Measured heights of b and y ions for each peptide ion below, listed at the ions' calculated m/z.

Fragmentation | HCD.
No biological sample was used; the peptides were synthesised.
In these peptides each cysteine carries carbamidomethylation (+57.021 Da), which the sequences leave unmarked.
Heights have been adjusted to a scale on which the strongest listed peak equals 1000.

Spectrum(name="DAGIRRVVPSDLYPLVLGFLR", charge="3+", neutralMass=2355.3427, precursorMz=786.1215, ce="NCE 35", mass_to_charge=np.array([175.12, 457.79, 526.30, 583.82, 605.38, 640.36, 704.45, 721.89, 826.96, 876.49, 914.58, 1077.65, 1190.73]), i=np.array([400, 67, 200, 1000, 67, 133, 67, 200, 67, 67, 400, 67, 133]), ann=["y1", "y8^2+", "b10^2+", "b11^2+", "y5", "b12^2+", "y6", "b13^2+", "b15^2+", "b16^2+", "y8", "y9", "y10"])

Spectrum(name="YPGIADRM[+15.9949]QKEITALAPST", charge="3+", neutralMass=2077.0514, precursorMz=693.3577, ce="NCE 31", mass_to_charge=np.array([120.07, 207.10, 261.12, 304.15, 318.14, 375.19, 431.23, 502.27, 559.31, 617.29, 653.32, 709.86, 731.39, 760.38, 773.39, 788.90, 795.90, 852.44, 887.96, 902.48, 1048.49, 1305.63]), i=np.array([110, 110, 60, 1000, 70, 100, 60, 20, 30, 20, 40, 40, 50, 30, 30, 10, 160, 130, 310, 30, 20, 20]), ann=["y1", "y2", "b2", "y3", "b3", "y4", "b4", "b5", "y6", "b6", "b11^2+", "b12^2+", "y13^2+", "b13^2+", "b7", "y14^2+", "b14^2+", "b15^2+", "b16^2+", "y9", "b9", "b11"])

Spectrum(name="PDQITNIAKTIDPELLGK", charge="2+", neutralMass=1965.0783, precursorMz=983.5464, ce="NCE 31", mass_to_charge=np.array([147.11, 204.13, 213.09, 317.22, 341.15, 430.30, 454.23, 555.28, 656.40, 669.32, 771.42, 782.40, 884.51, 981.54, 985.56]), i=np.array([230, 390, 210, 320, 1000, 170, 210, 100, 620, 160, 60, 150, 50, 70, 80]), ann=["y1", "y2", "b2", "y3", "b3", "y4", "b4", "b5", "y6", "b6", "y7", "b7", "y8", "b9", "y9"])

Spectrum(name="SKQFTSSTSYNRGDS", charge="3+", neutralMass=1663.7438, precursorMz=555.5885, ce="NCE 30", mass_to_charge=np.array([106.05, 216.13, 221.08, 296.66, 340.17, 344.19, 356.16, 383.69, 399.67, 434.20, 450.20, 491.26, 548.24, 592.31, 616.28, 679.34, 711.31, 766.37, 798.34, 867.42, 899.39, 954.45, 986.42, 1073.45]), i=np.array([130, 260, 50, 50, 30, 120, 120, 10, 100, 110, 70, 120, 760, 130, 20, 130, 900, 100, 1000, 40, 230, 30, 90, 40]), ann=["y1", "b2", "y2", "b5^2+", "b6^2+", "b3", "y6^2+", "b7^2+", "y7^2+", "y4", "y8^2+", "b4", "y5", "b5", "b11^2+", "b6", "y6", "b7", "y7", "b8", "y8", "b9", "y9", "y10"])

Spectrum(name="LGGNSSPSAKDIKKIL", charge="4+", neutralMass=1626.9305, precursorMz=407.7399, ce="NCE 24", mass_to_charge=np.array([132.10, 171.11, 228.13, 245.19, 307.73, 342.18, 371.57, 373.28, 400.58, 429.21, 429.29, 464.81, 467.61, 486.62, 499.62, 501.38, 505.62, 507.75, 508.33, 556.86, 600.37, 614.46, 643.89, 692.38, 700.91, 729.49]), i=np.array([60, 60, 20, 40, 370, 40, 270, 30, 10, 80, 10, 40, 50, 60, 70, 50, 210, 70, 140, 1000, 90, 10, 100, 30, 30, 10]), ann=["y1", "b2", "b3", "y2", "y5^2+", "b4", "y10^3+", "y3", "y11^3+", "b5", "y7^2+", "y8^2+", "y13^3+", "y14^3+", "b15^3+", "y4", "y15^3+", "b11^2+", "y9^2+", "y10^2+", "y11^2+", "y5", "y12^2+", "b14^2+", "y13^2+", "y6"])

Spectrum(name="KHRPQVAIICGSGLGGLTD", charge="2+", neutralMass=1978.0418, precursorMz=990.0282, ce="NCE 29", mass_to_charge=np.array([235.09, 266.16, 422.26, 522.33, 575.30, 602.34, 632.33, 647.37, 702.88, 719.36, 746.44, 759.42, 776.38, 787.93, 816.44, 817.48, 872.99, 923.51, 925.98, 930.56, 936.41, 1043.65, 1049.49, 1203.68, 1260.70, 1404.75]), i=np.array([190, 70, 310, 40, 70, 100, 80, 40, 370, 50, 120, 440, 90, 350, 830, 130, 1000, 440, 260, 330, 170, 380, 60, 30, 80, 60]), ann=["y2", "b2", "b3", "b9^2+", "y6", "b10^2+", "y7", "b5", "b13^2+", "y8", "b6", "b14^2+", "y9", "b15^2+", "b16^2+", "b7", "b17^2+", "b18^2+", "y18^2+", "b8", "y10", "b9", "y11", "b10", "b11", "b13"])

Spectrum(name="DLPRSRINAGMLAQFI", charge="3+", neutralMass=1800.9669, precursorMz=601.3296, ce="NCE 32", mass_to_charge=np.array([132.10, 279.17, 540.80, 606.32, 662.86, 698.38, 762.41, 835.94]), i=np.array([160, 290, 40, 160, 350, 460, 1000, 100]), ann=["y1", "y2", "b10^2+", "b11^2+", "b12^2+", "b13^2+", "b14^2+", "b15^2+"])

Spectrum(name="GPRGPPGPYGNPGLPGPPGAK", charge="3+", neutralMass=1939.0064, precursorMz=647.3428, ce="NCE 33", mass_to_charge=np.array([147.11, 155.08, 233.13, 310.17, 311.18, 312.18, 358.70, 372.22, 440.23, 445.76, 465.26, 468.74, 469.28, 525.76, 526.30, 562.31, 574.29, 602.80, 612.82, 619.33, 623.35, 659.34, 736.44, 738.39, 793.46, 879.45, 890.51, 936.47, 1004.55, 1050.51, 1061.57, 1204.59, 1317.67]), i=np.array([80, 220, 90, 40, 20, 160, 110, 50, 40, 90, 30, 40, 300, 80, 130, 50, 50, 40, 20, 270, 1000, 20, 70, 20, 100, 60, 320, 130, 20, 240, 30, 40, 20]), ann=["y1", "b2", "b5^2+", "b7^2+", "b3", "y7^2+", "b8^2+", "y4", "b9^2+", "y10^2+", "b5", "b10^2+", "y5", "b11^2+", "y6", "b6", "b12^2+", "b13^2+", "y13^2+", "b7", "y7", "b14^2+", "y8", "y16^2+", "y9", "b9", "y10", "b10", "y11", "b11", "y12", "b13", "b14"])

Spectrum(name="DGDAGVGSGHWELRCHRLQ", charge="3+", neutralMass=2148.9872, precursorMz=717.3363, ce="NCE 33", mass_to_charge=np.array([147.08, 173.06, 260.16, 288.08, 359.12, 416.14, 416.26, 491.77, 515.21, 553.32, 556.29, 649.33, 713.35, 717.86, 746.37, 789.89, 818.40, 867.93, 869.45, 896.44, 931.96, 989.48]), i=np.array([180, 180, 10, 560, 50, 200, 10, 90, 30, 30, 30, 80, 30, 160, 130, 140, 1000, 180, 20, 470, 130, 20]), ann=["y1", "b2", "y2", "b3", "b4", "b5", "y3", "y7^2+", "b6", "y4", "y8^2+", "y9^2+", "y5", "y10^2+", "y11^2+", "y12^2+", "y13^2+", "y14^2+", "y6", "y15^2+", "y16^2+", "y17^2+"])

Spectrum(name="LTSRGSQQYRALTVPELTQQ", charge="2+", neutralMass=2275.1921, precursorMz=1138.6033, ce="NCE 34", mass_to_charge=np.array([147.08, 215.14, 275.14, 376.18, 458.27, 489.27, 515.29, 589.31, 602.33, 624.83, 709.89, 715.36, 730.38, 731.89, 781.43, 814.43, 829.95, 858.44, 894.47, 915.48, 951.02, 988.02, 1001.54, 1021.51, 1031.54, 1065.57, 1082.06, 1177.61, 1248.64, 1255.70, 1418.76, 1546.82, 1561.84, 1674.88, 1818.93]), i=np.array([160, 110, 240, 170, 340, 90, 50, 150, 110, 40, 120, 1000, 70, 180, 240, 130, 30, 130, 840, 40, 140, 130, 150, 100, 110, 460, 50, 80, 40, 70, 140, 30, 50, 30, 180]), ann=["y1", "b2", "y2", "y3", "b4", "y4", "b5", "b10^2+", "b6", "b11^2+", "y12^2+", "y6", "b7", "b13^2+", "b14^2+", "y7", "b15^2+", "b8", "b16^2+", "y8", "b17^2+", "y17^2+", "b18^2+", "b9", "y18^2+", "b19^2+", "y19^2+", "b10", "b11", "y11", "y12", "y13", "b14", "y14", "y16"])

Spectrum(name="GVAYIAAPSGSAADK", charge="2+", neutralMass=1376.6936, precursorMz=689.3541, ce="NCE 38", mass_to_charge=np.array([147.11, 157.10, 228.13, 262.14, 333.18, 366.68, 391.20, 404.21, 491.25, 504.28, 548.27, 575.32, 635.30, 732.35, 803.39, 874.43, 987.51, 1150.57]), i=np.array([70, 580, 1000, 140, 180, 50, 120, 190, 80, 10, 160, 10, 100, 620, 200, 260, 80, 10]), ann=["y1", "b2", "b3", "y2", "y3", "y8^2+", "b4", "y4", "y5", "b5", "y6", "b6", "y7", "y8", "y9", "y10", "y11", "y12"])

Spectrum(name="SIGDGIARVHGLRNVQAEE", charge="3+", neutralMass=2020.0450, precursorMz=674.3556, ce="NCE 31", mass_to_charge=np.array([148.06, 201.12, 258.14, 739.89, 773.43, 796.44, 824.95, 837.46, 872.98, 882.46, 910.97, 937.50, 1015.52]), i=np.array([70, 160, 30, 30, 30, 20, 200, 110, 30, 100, 1000, 40, 10]), ann=["y1", "b2", "b3", "y13^2+", "b15^2+", "y14^2+", "y15^2+", "b16^2+", "b17^2+", "y16^2+", "y17^2+", "b18^2+", "y9"])

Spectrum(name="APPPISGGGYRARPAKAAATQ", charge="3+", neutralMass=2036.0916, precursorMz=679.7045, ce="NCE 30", mass_to_charge=np.array([147.08, 248.12, 319.16, 461.24, 640.85, 724.89, 788.94, 824.46, 859.98, 895.49, 946.02]), i=np.array([737, 895, 105, 53, 263, 421, 474, 421, 579, 1000, 263]), ann=["y1", "y2", "y3", "y5", "b13^2+", "b15^2+", "b16^2+", "b17^2+", "b18^2+", "b19^2+", "b20^2+"])

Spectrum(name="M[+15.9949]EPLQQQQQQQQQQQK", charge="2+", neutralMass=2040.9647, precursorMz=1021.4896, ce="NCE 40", mass_to_charge=np.array([147.11, 275.17, 277.09, 374.14, 403.23, 487.22, 531.29, 615.28, 659.35, 743.34, 787.41, 915.46, 1043.52, 1171.58, 1299.64, 1427.70]), i=np.array([299, 377, 1000, 545, 364, 234, 442, 91, 428, 65, 338, 299, 208, 78, 78, 78]), ann=["y1", "y2", "b2", "b3", "y3", "b4", "y4", "b5", "y5", "b6", "y6", "y7", "y8", "y9", "y10", "y11"])